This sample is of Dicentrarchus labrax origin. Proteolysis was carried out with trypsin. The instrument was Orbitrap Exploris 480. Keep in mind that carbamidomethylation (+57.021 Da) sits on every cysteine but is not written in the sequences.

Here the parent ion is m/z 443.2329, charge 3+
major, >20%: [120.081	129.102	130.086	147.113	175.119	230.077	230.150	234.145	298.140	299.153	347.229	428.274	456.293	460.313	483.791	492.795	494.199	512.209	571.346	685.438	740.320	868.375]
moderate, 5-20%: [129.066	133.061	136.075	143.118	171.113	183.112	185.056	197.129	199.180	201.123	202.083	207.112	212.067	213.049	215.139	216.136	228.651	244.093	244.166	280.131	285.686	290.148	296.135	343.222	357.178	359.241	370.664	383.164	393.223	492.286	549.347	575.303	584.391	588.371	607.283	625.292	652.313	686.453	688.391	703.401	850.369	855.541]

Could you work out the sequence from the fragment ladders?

Precursor neutral mass is 1326.677 Da (m/z 443.2329, charge state 3+).

With water plus a proton (19.018) as the starting point, the y ladder from the C-terminus reads:
y1 147.113: +128.095 = K
y2 234.145: +87.032 = S
y3 347.229: +113.084 = L/I
y4 460.313: +113.084 = L/I
y5 588.371: +128.058 = Q
y6 703.401: +115.030 = D
Difference between MH+ and the last y ion: 624.28 = unidentified residues

The b series is read from the N-terminus and starts from a proton (1.007):
b 296.135: +295.128 = unidentified residues
b 383.164: +87.029 = S
b 512.209: +129.045 = E
b 625.292: +113.083 = L/I
b 740.320: +115.028 = D
b 868.375: +128.055 = Q

The steps fix [295.128]SELDQLLSK, where a mass stands for residues that they leave open. Any L could be I.

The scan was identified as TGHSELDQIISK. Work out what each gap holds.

295.128 = TGH (calculated 295.128)
The peptide's calculated mass is 1326.678 Da.

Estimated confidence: confident
Identified fragments: 129.102 y1-18 | 234.145 y2 | 347.229 y3 | 147.113 y1 | 512.209 b5 | 460.313 y4 | 571.346 y5-17 | 740.320 b7 | 868.375 b8 | 494.199 b5-18 | 130.086 y1-17 | 625.292 b6 | 296.135 b3 | 216.136 y2-18 | 588.371 y5 | 370.664 b7^2+ | 703.401 y6 | 383.164 b4 | 607.283 b6-18 | 850.369 b8-18 | 357.178 internal LDQ | 285.686 y5-18^2+